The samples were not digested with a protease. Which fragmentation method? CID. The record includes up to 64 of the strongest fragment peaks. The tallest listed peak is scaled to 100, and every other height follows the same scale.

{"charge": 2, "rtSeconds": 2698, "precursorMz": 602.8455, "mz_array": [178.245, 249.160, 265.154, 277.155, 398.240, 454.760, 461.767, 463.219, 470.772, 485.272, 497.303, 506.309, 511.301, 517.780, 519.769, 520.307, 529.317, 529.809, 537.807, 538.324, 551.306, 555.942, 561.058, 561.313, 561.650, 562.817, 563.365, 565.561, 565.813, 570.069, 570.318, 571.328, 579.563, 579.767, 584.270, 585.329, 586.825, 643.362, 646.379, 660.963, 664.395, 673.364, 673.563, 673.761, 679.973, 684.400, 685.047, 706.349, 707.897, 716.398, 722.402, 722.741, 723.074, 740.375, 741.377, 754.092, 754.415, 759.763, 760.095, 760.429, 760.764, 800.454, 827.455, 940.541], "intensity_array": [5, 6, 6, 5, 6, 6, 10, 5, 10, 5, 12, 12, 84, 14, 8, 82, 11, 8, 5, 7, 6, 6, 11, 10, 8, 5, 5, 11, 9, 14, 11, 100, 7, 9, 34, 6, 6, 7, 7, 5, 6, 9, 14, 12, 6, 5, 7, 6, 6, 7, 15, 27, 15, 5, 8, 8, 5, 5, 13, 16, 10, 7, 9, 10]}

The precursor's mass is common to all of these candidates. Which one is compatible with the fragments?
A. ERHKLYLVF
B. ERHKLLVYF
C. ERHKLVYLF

(A)

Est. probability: 0.99
Fragment matches: 265.154 -> y2; 461.767 -> b7-H2O++; 470.772 -> b7++; 511.301 -> b8-H2O++; 520.307 -> b8++; 529.809 -> y8-NH3++; 538.324 -> y8++; 551.306 -> b4; 646.379 -> b5-H2O; 664.395 -> b5; 827.455 -> b6; 940.541 -> b7